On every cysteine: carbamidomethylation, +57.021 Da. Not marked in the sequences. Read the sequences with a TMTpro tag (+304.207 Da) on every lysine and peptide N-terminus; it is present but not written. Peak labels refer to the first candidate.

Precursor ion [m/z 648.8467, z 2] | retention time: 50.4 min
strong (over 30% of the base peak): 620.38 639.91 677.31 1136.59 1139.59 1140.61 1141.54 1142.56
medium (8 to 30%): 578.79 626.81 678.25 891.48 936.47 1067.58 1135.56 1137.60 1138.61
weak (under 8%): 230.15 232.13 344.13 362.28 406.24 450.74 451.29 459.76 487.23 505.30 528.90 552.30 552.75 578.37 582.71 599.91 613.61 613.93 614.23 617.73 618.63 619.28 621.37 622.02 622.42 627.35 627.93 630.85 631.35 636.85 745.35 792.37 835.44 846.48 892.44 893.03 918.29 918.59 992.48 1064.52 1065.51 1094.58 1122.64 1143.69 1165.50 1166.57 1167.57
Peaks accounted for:
* 677.31 = y6
* 792.37 = y7
* 891.48 = y8
* 406.24 = b1
* 505.30 = b2
* 835.44 = b6
* 936.47 = b7
* 1122.64 = b8
* 344.13 = y2-NH3
* 487.23 = b2-H2O
* 918.59 = b7-H2O
* 1094.58 = a8
* 620.38 = b3 or y5
* 639.91 = parent-H2O^2
* 678.25 = y6 iso1
* 892.44 = y8 iso1
Potential peptides: {"TVDGGTTWR": "secure"}
Intensity explained: 42%
Taxon: Streptomyces formicae
Precursor neutral mass: 1295.679 Da

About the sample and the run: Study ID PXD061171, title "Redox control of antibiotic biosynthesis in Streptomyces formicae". Source organism: Streptomyces formicae. Sample details: material: whole-cell biomass; medium: SFM agar; time: 5 days growth. Protease: trypsin. Instrument used: Orbitrap Eclipse. Fragmentation used: CID. Expect fragment mass errors of up to 0.5 m/z.